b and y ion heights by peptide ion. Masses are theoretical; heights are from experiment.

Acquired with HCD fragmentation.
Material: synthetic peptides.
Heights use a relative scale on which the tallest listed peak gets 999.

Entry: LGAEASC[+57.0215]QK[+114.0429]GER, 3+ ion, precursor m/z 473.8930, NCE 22
{171.1128, 180} [b2],
{175.1190, 30} [y1],
{242.1499, 50} [b3],
{302.1641, 20} [y4²⁺],
{304.1616, 10} [y2],
{361.1830, 150} [y3],
{366.1934, 20} [y5²⁺],
{371.1925, 40} [b4],
{442.2296, 20} [b5],
{446.2087, 50} [y6²⁺],
{489.7247, 130} [y7²⁺],
{525.2433, 240} [y8²⁺],
{530.2480, 20} [b9²⁺],
{589.7646, 160} [y9²⁺],
{603.3209, 70} [y4],
{625.2831, 460} [y10²⁺],
{653.7939, 999} [y11²⁺],
{689.2923, 10} [b7],
{731.3795, 30} [y5],
{891.4101, 30} [y6],
{978.4421, 30} [y7],
{1049.4792, 10} [y8]

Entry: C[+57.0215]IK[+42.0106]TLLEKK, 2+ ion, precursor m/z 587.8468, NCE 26
{147.1128, 230} [y1],
{274.1220, 300} [b2],
{275.2078, 350} [y2],
{404.2504, 130} [y3],
{444.2275, 340} [b3],
{451.2895, 140} [y7²⁺],
{507.8315, 130} [y8²⁺],
{517.3344, 150} [y4],
{545.2752, 130} [b4],
{630.4185, 130} [y5],
{658.3593, 80} [b5],
{731.4662, 559} [y6],
{771.4433, 90} [b6],
{900.4859, 80} [b7],
{901.5717, 999} [y7]

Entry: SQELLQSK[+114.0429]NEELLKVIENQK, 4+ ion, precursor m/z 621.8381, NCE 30
{147.1128, 110} [y1],
{216.0979, 999} [b2],
{275.1714, 40} [y2],
{345.1405, 330} [b3],
{365.7083, 20} [y6²⁺],
{389.2143, 140} [y3],
{429.7558, 120} [y7²⁺],
{458.2245, 220} [b4],
{486.2979, 60} [y8²⁺],
{518.2569, 190} [y4],
{542.8398, 90} [y9²⁺],
{566.9843, 50} [y13³⁺],
{571.3086, 160} [b5],
{595.9950, 190} [y14³⁺],
{607.3611, 140} [y10²⁺],
{618.6704, 20} [b15³⁺],
{631.3409, 300} [y5],
{638.6812, 140} [y15³⁺],
{671.8824, 160} [y11²⁺],
{676.3759, 539} [y16³⁺],
{699.3793, 60} [b17³⁺],
{714.0706, 230} [y17³⁺],
{728.9039, 539} [y12²⁺],
{730.4094, 480} [y6],
{757.0848, 380} [y18³⁺],
{786.3992, 30} [b7],
{849.9729, 210} [y13²⁺],
{858.5043, 190} [y7],
{893.4889, 699} [y14²⁺],
{957.5182, 290} [y15²⁺],
{971.5884, 60} [y8],
{1014.0602, 160} [y16²⁺],
{1456.8005, 20} [y12]

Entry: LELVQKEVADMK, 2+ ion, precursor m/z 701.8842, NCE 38
{147.1128, 450} [y1],
{243.1339, 999} [b2],
{278.1533, 430} [y2],
{356.2180, 300} [b3],
{393.1802, 60} [y3],
{464.2173, 150} [y4],
{563.2858, 130} [y5],
{692.3284, 120} [y6],
{820.4233, 150} [y7],
{840.4825, 60} [b7],
{948.4819, 110} [y8],
{1047.5503, 80} [y9],
{1160.6344, 50} [y10]

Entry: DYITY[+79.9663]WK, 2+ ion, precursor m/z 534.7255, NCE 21
{147.1128, 40} [y1],
{279.0975, 709} [b2],
{333.1921, 40} [y2],
{392.1816, 180} [b3],
{395.6804, 140} [y5²⁺],
{477.2121, 30} [y6²⁺],
{493.2293, 50} [b4],
{576.2218, 150} [y3],
{677.2695, 999} [y4],
{790.3535, 889} [y5]

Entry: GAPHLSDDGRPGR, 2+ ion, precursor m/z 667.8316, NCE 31
{175.1190, 210} [y1],
{226.1186, 289} [b3],
{329.1932, 289} [y3],
{363.1775, 131} [b4],
{476.2616, 158} [b5],
{542.3157, 473} [y5],
{555.2759, 79} [y10²⁺],
{603.8024, 999} [y11²⁺],
{639.3209, 158} [y12²⁺],
{657.3427, 237} [y6],
{678.3206, 263} [b7],
{793.3475, 315} [b8],
{859.4017, 158} [y8],
{1006.4701, 131} [b10]

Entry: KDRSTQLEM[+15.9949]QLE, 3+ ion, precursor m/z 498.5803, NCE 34
{148.0604, 999} [y1],
{244.1292, 30} [b2],
{261.1445, 160} [y2],
{358.6879, 60} [b6²⁺],
{415.2299, 190} [b7²⁺],
{479.7513, 529} [b8²⁺],
{553.2690, 529} [b9²⁺],
{588.3100, 20} [b5],
{617.2982, 380} [b10²⁺],
{716.3686, 70} [b6],
{829.4526, 60} [b7],
{958.4952, 90} [b8],
{1105.5306, 30} [b9]

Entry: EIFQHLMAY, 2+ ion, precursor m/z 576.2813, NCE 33
{182.0812, 999} [y1],
{243.1339, 100} [b2],
{253.1183, 400} [y2],
{384.1588, 10} [y3],
{384.7056, 10} [b6²⁺],
{518.2609, 10} [b4],
{634.3018, 60} [y5],
{655.3198, 110} [b5],
{768.4039, 140} [b6],
{899.4444, 60} [b7],
{909.4287, 50} [y7],
{970.4815, 30} [b8]

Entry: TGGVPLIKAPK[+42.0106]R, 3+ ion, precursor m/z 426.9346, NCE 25
{159.0764, 120} [b2],
{175.1190, 20} [y1],
{216.0979, 110} [b3],
{257.1608, 20} [y4²⁺],
{315.1663, 50} [b4],
{321.2083, 30} [y5²⁺],
{377.7503, 50} [y6²⁺],
{434.2924, 20} [y7²⁺],
{442.2773, 90} [y3],
{482.8188, 999} [y8²⁺],
{513.3143, 150} [y4],
{532.3530, 40} [y9²⁺],
{560.8637, 360} [y10²⁺],
{589.3744, 719} [y11²⁺],
{641.4093, 160} [y5],
{754.4934, 70} [y6],
{964.6302, 40} [y8]

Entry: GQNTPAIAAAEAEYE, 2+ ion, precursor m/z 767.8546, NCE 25
{148.0604, 290} [y1],
{186.0873, 130} [b2],
{300.1302, 40} [b3],
{311.1237, 999} [y2],
{401.1779, 370} [b4],
{440.1664, 50} [y3],
{511.2035, 110} [y4],
{569.2678, 80} [b6],
{640.2460, 60} [y5],
{682.3519, 370} [b7],
{711.2832, 60} [y6],
{753.3890, 190} [b8],
{782.3203, 120} [y7],
{824.4261, 300} [b9],
{853.3574, 240} [y8],
{895.4632, 90} [b10],
{1024.5059, 80} [b11],
{1095.5430, 80} [b12],
{1134.5314, 190} [y11],
{1224.5854, 300} [b13],
{1387.6488, 50} [b14]

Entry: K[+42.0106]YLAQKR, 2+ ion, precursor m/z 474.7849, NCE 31
{175.1190, 270} [y1],
{303.2139, 50} [y2],
{334.1761, 280} [b2],
{431.2725, 60} [y3],
{447.2602, 100} [b3],
{502.3096, 380} [y4],
{615.3937, 999} [y5],
{778.4570, 400} [y6]

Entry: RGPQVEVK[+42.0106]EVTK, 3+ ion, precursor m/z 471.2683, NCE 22
{147.1128, 70} [y1],
{214.1299, 40} [b2],
{220.1242, 250} [b4²⁺],
{248.1605, 110} [y2],
{269.6584, 160} [b5²⁺],
{311.1826, 10} [b3],
{323.6921, 90} [y5²⁺],
{334.1797, 270} [b6²⁺],
{347.2289, 50} [y3],
{373.2263, 190} [y6²⁺],
{383.7140, 10} [b7²⁺],
{437.7477, 90} [y7²⁺],
{439.2412, 999} [b4],
{468.7667, 60} [b8²⁺],
{476.2715, 200} [y4],
{487.2819, 60} [y8²⁺],
{533.2880, 90} [b9²⁺],
{538.3096, 599} [b5],
{582.8222, 20} [b10²⁺],
{633.3461, 50} [b11²⁺],
{646.3770, 599} [y5],
{667.3522, 420} [b6],
{745.4454, 829} [y6],
{766.4206, 70} [b7],
{874.4880, 559} [y7],
{936.5261, 10} [b8],
{973.5565, 100} [y8],
{1065.5687, 20} [b9]